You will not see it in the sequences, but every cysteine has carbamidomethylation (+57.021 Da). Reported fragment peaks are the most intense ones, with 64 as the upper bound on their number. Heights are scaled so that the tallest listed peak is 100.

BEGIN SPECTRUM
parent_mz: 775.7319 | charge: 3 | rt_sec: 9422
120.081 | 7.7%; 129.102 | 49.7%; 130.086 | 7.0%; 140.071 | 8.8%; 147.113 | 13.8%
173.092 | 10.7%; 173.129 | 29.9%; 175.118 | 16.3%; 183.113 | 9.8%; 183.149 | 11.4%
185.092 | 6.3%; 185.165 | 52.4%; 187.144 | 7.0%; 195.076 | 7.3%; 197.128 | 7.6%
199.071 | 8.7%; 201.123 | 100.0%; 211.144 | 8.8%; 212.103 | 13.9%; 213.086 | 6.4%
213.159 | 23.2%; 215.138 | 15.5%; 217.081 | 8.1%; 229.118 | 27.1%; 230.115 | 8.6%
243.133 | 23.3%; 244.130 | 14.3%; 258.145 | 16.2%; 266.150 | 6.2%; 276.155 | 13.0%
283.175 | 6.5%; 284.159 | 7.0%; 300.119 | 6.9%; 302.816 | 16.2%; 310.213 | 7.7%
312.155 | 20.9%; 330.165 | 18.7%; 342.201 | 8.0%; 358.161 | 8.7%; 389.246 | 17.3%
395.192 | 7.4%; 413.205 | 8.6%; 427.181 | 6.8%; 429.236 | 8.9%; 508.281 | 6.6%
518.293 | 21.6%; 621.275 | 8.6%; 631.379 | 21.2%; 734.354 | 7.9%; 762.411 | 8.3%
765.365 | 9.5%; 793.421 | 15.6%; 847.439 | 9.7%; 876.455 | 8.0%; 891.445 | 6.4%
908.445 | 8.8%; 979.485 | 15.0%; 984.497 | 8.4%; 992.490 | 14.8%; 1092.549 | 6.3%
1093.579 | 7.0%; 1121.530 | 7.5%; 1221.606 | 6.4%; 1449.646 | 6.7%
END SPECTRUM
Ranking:
* VLESLTAALQEDAHLLTEDEK 90%
Mods: none; Calculated mass: 2324.1747 Da; Share of listed intensity explained: 33%; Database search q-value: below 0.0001; Source protein: Chaperone protein HscA (hscA, B4EZU4); Protein's organism: Proteus mirabilis
Ions assigned:
y1-H2O	129.102
y1-NH3	130.086
y1	147.113
a2	185.165
b2	213.159
internal TAA	244.130
y2-H2O	258.145
y2	276.155
internal LES-H2O	312.155
internal LES	330.165
b3	342.201
b4	429.236
y5	621.275
y6	734.354
y7	847.439
y8	984.497
y18 2+	992.490

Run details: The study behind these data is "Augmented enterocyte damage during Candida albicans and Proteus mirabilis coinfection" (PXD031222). Species listed for the study: Candida albicans and Proteus mirabilis HI4320. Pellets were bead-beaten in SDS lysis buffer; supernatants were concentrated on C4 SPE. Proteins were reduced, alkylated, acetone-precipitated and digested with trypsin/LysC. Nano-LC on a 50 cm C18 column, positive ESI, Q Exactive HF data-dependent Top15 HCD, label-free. Recorded for this sample: strain: HI4320; medium: KBM cell culture medium; treatment: none (unconditioned medium); time: 5 h. Protein digestion was performed with trypsin. Data acquired on Q Exactive HF.